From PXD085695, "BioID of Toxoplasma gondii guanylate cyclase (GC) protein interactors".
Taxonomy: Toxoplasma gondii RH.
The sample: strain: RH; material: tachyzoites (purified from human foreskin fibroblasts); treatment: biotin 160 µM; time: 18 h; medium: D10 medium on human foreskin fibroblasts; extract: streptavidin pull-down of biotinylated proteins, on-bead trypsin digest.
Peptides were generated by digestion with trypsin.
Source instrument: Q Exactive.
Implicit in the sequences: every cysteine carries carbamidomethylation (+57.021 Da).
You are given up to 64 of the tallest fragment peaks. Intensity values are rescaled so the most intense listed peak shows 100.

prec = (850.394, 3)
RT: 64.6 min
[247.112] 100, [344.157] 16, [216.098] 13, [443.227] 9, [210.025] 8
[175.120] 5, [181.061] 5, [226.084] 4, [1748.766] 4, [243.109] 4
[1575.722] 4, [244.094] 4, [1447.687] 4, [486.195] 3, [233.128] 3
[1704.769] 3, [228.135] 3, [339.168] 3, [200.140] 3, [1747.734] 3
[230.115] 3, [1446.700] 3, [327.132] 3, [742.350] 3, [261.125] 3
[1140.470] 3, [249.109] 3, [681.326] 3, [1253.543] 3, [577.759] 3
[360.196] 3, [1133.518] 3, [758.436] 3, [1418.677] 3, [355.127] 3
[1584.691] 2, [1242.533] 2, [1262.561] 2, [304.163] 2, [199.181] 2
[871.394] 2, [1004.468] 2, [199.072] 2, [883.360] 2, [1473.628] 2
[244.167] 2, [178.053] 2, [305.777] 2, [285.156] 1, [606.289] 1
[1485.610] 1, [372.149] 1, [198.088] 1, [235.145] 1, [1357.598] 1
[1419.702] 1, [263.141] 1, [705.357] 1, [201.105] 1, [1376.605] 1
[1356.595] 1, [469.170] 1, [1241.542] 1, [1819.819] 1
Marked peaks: [(198.088, "b2-H2O"), (199.072, "b2-NH3"), (200.140, "int. QV-CO"), (216.098, "b2"), (226.084, "int. EN-H2O"), (228.135, "int. QV"), (235.145, "int. VY-CO"), (243.109, "int. NQ"), (244.094, "int. EN"), (247.112, "y2"), (263.141, "int. VY"), (327.132, "b3-NH3"), (344.157, "b3"), (360.196, "y3"), (372.149, "int. ENQ"), (443.227, "b4"), (486.195, "int. ENQN"), (606.289, "b5"), (705.357, "b6"), (1446.700, "b12")]
Best hit: SQQVYVEDNRQVEENQNELPM (0.99)
Theoretical neutral mass: 2548.1500 Da | Matched intensity: 61% | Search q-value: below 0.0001 | Species: Toxoplasma gondii